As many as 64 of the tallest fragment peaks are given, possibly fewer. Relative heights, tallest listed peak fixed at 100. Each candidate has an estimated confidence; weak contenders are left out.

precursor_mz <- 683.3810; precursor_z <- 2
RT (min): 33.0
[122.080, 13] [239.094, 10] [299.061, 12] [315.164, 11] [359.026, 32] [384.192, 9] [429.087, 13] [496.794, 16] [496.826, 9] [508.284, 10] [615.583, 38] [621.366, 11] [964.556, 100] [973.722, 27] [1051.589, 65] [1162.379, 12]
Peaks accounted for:
* 508.28 = y4
* 621.37 = y5
* 964.56 = y8
* 1051.59 = y9
* 315.16 = b3
Peptide matches: {"NSISPFVLYAVR": 0.90}
PTMs: none
Elemental formula: C64H100N16O17
Error: +1.6 ppm
Source protein: Uncharacterized protein (SS50377_19235, V6LAM0)
Protein positions: 1396-1407
Species: Spironucleus salmonicida

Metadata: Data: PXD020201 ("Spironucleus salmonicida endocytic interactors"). Organism of origin: Spironucleus salmonicida. Digestion of the proteins employed trypsin. Instrument of acquisition: Orbitrap Fusion Lumos.